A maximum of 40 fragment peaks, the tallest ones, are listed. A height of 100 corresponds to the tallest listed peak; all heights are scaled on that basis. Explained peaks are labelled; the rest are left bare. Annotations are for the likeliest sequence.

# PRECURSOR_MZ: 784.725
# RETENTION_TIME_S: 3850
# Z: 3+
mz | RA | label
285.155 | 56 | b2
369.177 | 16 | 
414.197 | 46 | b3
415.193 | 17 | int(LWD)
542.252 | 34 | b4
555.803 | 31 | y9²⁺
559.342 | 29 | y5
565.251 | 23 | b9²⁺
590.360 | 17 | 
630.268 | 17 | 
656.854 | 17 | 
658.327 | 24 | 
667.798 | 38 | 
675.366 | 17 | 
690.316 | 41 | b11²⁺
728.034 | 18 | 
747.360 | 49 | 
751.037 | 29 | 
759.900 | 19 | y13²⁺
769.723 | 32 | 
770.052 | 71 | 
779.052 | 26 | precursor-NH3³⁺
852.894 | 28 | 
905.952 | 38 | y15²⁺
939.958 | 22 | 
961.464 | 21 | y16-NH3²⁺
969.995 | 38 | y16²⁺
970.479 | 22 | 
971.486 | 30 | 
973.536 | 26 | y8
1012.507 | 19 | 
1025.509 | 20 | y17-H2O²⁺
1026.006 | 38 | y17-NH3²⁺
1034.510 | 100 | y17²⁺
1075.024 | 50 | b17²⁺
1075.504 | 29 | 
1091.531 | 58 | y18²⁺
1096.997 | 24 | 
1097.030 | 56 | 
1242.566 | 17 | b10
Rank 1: [Carbamidomethyl]-LNEQYEHASIHLWDLLEGK
Chance of being right: 85%
Molecular formula: C106H158N28O33 | Monoisotopic mass: 2351.1546 Da | Explained intensity: 56% | Cleavages seen: 10 of 18 | Protein's organism: Homo sapiens | Neutral mass: 2351.153 Da

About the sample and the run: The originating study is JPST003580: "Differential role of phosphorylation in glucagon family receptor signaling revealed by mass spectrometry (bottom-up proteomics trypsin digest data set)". Organism of origin: Homo sapiens. Conditions of this sample: strain: FreeStyle 293-F; material: cells; treatment: biotinylated GCGR antagonist; dose: 1 µM; time: 10 min. Digestion of the proteins employed trypsin.